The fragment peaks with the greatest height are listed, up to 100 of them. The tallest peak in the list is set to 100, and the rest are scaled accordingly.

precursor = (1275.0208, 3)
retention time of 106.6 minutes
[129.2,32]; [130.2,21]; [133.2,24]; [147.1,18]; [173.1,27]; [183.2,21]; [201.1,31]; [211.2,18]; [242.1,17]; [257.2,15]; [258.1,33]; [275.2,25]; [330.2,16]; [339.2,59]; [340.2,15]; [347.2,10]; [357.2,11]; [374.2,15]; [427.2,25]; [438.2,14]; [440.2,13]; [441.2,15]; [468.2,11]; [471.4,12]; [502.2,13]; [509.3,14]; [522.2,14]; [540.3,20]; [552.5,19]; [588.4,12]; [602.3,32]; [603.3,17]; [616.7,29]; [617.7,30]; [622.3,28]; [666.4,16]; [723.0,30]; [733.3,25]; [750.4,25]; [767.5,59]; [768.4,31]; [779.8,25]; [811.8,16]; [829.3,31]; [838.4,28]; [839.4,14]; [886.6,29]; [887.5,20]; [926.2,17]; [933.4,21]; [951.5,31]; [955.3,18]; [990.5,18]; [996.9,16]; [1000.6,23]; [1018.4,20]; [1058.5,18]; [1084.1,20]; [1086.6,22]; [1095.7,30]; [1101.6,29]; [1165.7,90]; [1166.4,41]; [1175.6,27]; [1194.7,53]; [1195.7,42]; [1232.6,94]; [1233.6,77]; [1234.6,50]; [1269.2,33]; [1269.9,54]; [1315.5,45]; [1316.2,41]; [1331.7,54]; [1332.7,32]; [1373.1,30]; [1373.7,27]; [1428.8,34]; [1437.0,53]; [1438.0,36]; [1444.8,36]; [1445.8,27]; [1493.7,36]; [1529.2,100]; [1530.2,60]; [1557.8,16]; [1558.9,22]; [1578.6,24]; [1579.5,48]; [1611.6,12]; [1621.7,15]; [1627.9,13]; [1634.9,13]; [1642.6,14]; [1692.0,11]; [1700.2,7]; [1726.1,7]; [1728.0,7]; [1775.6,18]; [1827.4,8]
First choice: SIEPLKVALQDAGLSVSDIDDVILVGGQTRMPMVQK, 99%
Modifications: none; Formula: C166H284N44O54S2; Monoisotopic mass: 3822.0271 Da; Precursor error: +3.5 ppm; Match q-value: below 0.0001; Precursor neutral mass: 3822.041 Da
Peak labels: 129.2: y1-H2O, 147.1: y1, 173.1: a2, 183.2: b2-H2O, 201.1: b2, 257.2: y2-H2O, 275.2: y2, 330.2: b3, 357.2: y3-NH3, 374.2: y3, 427.2: b4, 540.3: b5, 588.4: y10^2+, 602.3: y5, 666.4: y12^2+, 723.0: y13^2+, 733.3: y6, 750.4: b7-NH3, 767.5: b7, 768.4: b7 M+1, 811.8: b16^2+, 838.4: b8, 839.4: b8 M+1, 886.6: y16^2+, 951.5: b9, 990.5: y8, 1000.6: y18^2+, 1058.5: y19^2+, 1084.1: b21^2+, 1101.6: y20^2+ or y9-NH3, 1165.7: y33^3+, 1175.6: y10, 1194.7: b11 or y22^2+, 1232.6: y11, 1233.6: y11 M+1, 1269.2: precursor-H2O^3+, 1315.5: y25^2+, 1331.7: y12, 1332.7: y12 M+1, 1373.1: y26^2+, 1437.0: y27^2+, 1444.8: y13, 1445.8: y13 M+1, 1493.7: y28^2+, 1529.2: y29^2+, 1557.8: y14, 1578.6: y30^2+, 1611.6: b31^2+, 1642.6: y31^2+, 1692.0: b17-NH3

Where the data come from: The protease used was trypsin. Instrument: Orbitrap Fusion, HCD. Low-resolution MS/MS; allow 0.5 m/z on fragment masses.